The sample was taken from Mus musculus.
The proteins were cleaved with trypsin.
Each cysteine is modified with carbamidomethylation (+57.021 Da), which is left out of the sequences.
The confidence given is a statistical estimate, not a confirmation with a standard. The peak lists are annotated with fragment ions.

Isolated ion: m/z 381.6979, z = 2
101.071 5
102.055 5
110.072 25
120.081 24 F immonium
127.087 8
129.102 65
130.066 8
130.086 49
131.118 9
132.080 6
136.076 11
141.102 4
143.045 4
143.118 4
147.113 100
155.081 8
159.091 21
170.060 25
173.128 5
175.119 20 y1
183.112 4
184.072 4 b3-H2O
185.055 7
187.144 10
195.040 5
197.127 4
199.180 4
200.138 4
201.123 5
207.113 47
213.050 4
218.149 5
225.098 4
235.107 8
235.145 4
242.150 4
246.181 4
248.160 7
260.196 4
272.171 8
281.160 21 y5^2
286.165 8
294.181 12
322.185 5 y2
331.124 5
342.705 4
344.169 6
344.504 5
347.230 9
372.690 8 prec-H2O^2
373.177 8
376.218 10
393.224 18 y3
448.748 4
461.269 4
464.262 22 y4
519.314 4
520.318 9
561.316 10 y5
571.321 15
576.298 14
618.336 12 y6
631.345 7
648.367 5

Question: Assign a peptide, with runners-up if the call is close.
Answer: GSGPAAFR
Confidence in the match: 0.99
Other contenders: n/a